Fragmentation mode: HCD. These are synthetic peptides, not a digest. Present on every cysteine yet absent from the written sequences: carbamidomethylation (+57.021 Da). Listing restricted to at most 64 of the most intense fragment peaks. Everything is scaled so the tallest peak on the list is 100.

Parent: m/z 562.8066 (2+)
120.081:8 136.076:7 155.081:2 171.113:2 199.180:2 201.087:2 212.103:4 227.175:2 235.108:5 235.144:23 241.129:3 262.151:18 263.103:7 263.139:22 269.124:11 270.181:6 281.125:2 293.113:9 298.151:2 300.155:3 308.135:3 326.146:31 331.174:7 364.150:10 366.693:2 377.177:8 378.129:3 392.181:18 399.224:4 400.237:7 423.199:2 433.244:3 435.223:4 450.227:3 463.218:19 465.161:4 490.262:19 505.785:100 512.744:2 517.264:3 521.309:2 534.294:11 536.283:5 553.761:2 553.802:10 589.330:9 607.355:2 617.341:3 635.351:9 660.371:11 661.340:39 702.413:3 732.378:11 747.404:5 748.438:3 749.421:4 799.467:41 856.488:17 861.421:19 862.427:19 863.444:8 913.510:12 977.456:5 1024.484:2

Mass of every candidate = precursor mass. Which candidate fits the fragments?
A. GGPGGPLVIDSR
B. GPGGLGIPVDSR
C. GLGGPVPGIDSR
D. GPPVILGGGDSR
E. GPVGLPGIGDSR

Choose A, GGPGGPLVIDSR.

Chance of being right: 99%
Fragment assignments:
internal GP: 155.081
b3: 212.103
a4: 241.129
y2: 262.151
b4: 269.124
a5: 298.151
b5-H2O: 308.135
b5: 326.146
y3: 377.177
y7++: 400.237
b6: 423.199
y4: 490.262
y10++: 505.785
internal PGGPLV: 521.309
y11++: 534.294
b7: 536.283
precursor-H2O++: 553.802
y5: 589.330
a8: 607.355
b8-H2O: 617.341
b8: 635.351
y6: 702.413
b9: 748.438
y7: 799.467
y8: 856.488
y9: 913.510